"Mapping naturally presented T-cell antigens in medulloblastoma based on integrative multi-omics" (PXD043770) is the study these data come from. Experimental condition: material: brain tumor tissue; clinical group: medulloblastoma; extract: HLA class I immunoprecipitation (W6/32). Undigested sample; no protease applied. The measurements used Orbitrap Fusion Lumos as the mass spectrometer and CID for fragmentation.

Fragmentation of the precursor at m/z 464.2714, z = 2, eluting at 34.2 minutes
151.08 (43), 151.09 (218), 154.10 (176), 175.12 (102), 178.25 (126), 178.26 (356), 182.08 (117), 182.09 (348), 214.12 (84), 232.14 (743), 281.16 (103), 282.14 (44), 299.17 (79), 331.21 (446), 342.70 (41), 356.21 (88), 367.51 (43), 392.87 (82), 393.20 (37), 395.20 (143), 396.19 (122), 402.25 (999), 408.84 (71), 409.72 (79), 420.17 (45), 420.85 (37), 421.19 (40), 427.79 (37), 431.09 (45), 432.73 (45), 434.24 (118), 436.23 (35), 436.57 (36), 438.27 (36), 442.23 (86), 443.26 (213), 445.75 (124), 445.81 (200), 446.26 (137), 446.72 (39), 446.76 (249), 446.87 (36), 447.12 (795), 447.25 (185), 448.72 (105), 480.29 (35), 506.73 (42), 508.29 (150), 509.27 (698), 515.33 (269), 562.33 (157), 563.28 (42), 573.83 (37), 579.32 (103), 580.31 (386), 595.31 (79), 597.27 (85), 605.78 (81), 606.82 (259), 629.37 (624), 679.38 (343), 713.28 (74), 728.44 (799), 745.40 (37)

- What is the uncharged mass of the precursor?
  The calculation (m/z − 1.00728) × 2 returns 926.528 Da.

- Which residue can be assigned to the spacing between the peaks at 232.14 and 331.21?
  It works out to 99.07, which fits valine (V) (residue mass 99.07).

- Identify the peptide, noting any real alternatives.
  QAVNLAVGR
Conf.: near certain

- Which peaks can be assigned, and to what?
  175.12 y1 | 182.09 b2-H2O | 214.12 internal VN | 232.14 y2 | 281.16 b3-H2O | 282.14 b3-NH3 | 299.17 b3 | 331.21 y3 | 356.21 y7-NH3^2 | 395.20 b4-H2O | 396.19 b4-NH3 | 402.25 y4 | 508.29 b5-H2O | 509.27 b5-NH3 | 515.33 y5 | 579.32 b6-H2O | 580.31 b6-NH3 | 629.37 y6 | 679.38 b7-NH3 | 728.44 y7

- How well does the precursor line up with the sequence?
  That is an error of -1.6 ppm, since the calculated m/z is 464.2722.

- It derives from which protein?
  Alpha-catulin (CTNNAL1, Q9UBT7), residues 73 to 81.